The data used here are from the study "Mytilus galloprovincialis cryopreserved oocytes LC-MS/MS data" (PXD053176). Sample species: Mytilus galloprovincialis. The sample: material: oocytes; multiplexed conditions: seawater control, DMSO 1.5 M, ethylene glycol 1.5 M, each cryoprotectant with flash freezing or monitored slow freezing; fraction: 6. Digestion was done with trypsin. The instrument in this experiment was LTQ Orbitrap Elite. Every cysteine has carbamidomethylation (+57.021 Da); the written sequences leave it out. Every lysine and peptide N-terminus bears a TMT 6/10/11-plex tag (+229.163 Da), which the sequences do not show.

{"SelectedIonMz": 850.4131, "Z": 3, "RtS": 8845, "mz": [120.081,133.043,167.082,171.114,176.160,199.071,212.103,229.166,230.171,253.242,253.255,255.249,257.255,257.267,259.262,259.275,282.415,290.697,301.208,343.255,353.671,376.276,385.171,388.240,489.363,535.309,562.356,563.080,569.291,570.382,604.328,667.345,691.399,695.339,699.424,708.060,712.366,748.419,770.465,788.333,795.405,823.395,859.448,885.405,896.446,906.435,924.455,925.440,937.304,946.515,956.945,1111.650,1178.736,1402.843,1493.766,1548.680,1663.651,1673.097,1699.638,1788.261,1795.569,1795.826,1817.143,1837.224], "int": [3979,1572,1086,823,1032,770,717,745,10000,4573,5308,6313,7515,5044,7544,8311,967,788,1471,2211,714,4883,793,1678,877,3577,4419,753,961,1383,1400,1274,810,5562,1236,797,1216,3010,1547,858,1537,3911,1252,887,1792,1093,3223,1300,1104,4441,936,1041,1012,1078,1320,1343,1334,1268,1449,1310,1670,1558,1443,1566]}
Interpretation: ASFCQTFSEMNAPTGEWK
Confidence: confident, 99%
Competing matches: none close
Formula: C107[13C]8H171N25[15N]2O34S2 | Error: +1.7 ppm | Share of listed intensity explained: 40% | Backbone bonds with an ion: 11 of 17 | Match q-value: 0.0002 | Protein match: Cytochrome c oxidase subunit 4 (G5D8W4) | Location: 58-75 | Taxon: Mytilus galloprovincialis | Precursor neutral mass: 2548.217 Da
Interpreted peaks:
whole tag: 230.171
b4: 695.339
y1: 376.276
y6: 946.515
y2: 562.356
imm F: 120.081
b5: 823.395
b3: 535.309
b6: 924.455
y4: 748.419
a6: 896.446
b2: 388.240
imm C(cam): 133.043
a5: 795.405
b1: 301.208
a4: 667.345
b6-H2O: 906.435
y3: 691.399
internal-PTGE: 385.171